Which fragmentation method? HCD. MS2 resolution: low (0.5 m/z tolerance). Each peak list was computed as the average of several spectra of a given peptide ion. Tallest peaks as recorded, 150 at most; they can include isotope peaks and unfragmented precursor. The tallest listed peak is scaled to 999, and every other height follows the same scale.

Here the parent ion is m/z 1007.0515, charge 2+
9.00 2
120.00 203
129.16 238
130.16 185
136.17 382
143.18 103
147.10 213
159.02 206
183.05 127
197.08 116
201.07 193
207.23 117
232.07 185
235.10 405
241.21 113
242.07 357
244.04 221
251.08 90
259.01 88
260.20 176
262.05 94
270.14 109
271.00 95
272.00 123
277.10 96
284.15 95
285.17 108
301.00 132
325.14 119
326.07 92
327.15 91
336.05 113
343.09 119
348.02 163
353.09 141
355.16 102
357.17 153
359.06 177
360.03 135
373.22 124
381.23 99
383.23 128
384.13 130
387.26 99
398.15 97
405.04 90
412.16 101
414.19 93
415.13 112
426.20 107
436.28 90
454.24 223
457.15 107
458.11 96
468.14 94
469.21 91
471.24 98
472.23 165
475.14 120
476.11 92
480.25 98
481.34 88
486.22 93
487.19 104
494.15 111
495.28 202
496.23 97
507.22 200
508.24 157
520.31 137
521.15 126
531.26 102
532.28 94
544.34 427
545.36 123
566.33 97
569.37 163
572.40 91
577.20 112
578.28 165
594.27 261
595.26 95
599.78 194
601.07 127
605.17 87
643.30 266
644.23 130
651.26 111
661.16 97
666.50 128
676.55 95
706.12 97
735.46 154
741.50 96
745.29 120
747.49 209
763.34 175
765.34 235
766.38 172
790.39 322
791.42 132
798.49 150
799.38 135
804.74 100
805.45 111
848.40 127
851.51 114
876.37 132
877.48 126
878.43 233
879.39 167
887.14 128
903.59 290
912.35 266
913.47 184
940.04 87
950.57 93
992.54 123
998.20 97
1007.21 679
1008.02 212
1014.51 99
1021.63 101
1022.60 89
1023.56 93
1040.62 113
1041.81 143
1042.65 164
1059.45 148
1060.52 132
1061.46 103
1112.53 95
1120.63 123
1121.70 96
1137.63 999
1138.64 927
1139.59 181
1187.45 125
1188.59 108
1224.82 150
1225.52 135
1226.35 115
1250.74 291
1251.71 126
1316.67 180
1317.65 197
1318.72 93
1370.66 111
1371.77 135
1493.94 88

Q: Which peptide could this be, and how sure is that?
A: AGLYDGWLPHLFVGNLLK
Confidence in the match: high

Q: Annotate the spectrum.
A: 147.10 = y1 | 260.20 = y2 | 373.22 = y3 | 544.34 = y5 | 643.30 = y6 | 790.39 = y7 | 903.59 = y8 | 1040.62 = y9 | 1137.63 = y10 | 1250.74 = y11 | 1493.94 = y13 | 242.07 = b3 | 520.31 = b5 | 577.20 = b6 | 763.34 = b7 | 876.37 = b8 | 1370.66 = b12 | 1023.56 = y9-NH3 | 1120.63 = y10-NH3 | 387.26 = b4-H2O | 745.29 = b7-H2O | 848.40 = a8 | 129.16 = b2 or y1-H2O | 998.20 = prec-H2O^2 | 120.00 = imm F | 136.17 = imm Y | 159.02 = imm W | 545.36 = y5+i | 644.23 = y6+i | 791.42 = y7+i | 1121.70 = y10-NH3+i | 1251.71 = y11+i

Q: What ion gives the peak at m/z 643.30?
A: The annotation at m/z 643.30 is y6, which stands for the last 6 residues (VGNLLK), charge 1+.

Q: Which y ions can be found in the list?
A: y1, y2, y3, y5, y6, y7, y8, y9, y10, y11 and y13.

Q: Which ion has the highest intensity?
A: What appears at m/z 1137.63 is y10, namely the last 10 residues (PHLFVGNLLK), charge 1+.